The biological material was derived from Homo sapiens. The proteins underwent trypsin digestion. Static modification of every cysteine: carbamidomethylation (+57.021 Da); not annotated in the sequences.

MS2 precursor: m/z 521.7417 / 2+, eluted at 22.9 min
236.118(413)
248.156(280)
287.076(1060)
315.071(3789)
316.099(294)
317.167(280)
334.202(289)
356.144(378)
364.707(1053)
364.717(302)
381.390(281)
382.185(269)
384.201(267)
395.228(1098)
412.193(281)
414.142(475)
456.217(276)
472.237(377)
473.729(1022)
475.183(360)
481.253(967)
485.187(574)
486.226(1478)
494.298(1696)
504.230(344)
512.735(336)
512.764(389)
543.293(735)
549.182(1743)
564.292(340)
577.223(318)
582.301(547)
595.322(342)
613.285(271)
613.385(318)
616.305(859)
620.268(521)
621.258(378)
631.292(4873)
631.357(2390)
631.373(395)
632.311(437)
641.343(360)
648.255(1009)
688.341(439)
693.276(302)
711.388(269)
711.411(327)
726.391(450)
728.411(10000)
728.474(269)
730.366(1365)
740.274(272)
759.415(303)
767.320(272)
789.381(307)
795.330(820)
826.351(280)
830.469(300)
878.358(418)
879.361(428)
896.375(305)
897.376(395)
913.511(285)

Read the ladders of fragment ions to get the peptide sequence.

Converting the precursor at m/z 521.7417 (2+) to neutral mass gives 1041.469 Da.

y series, read from the C-terminus, starting from water plus a proton (19.018):
y2 248.156: +229.138 = a gap that could be K + T
y3 395.228: +147.072 = F
y4 494.298: +99.070 = V
y5 631.357: +137.059 = H
y6 728.411: +97.054 = P
From the last y ion up to MH+: 314.07 = residues not identified by this step

b-ion ladder, read starting at the N-terminus, from a single proton (1.007):
b(n) 315.071: +314.064 = residues not identified by this step
b(n) 549.182: +234.111 = a gap that could be A + Y, or F + S, or H + P
b(n) 648.255: +99.073 = V
b(n) 795.330: +147.075 = F
b(n) 896.375: +101.045 = T
Remaining mass between the last b ion and MH+ - H2O: 128.09 = K

That gives <314.064>PHVFTK; these steps do not settle the rest.

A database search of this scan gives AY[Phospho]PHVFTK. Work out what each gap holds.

314.064: AY[Phospho], 314.067 by calculation
The peptide's calculated mass is 1041.468 Da.

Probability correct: 99%
Peak annotations:
248.156 y2 +TK
395.228 y3 +F
494.298 y4 +V
631.357 y5 +H
728.411 y6 +P
364.707 y6++
486.226 y7++ +Y[Phospho]
315.071 b2 +AY[Phospho]
549.182 b4 +PH
648.255 b5 +V
795.330 b6 +F
896.375 b7 +T
711.388 y6-NH3
878.358 b7-H2O
287.076 a2
512.735 precursor-H2O++
384.201 int HVF
481.253 int PHVF
582.301 int PHVFT
879.361 b7-H2O iso1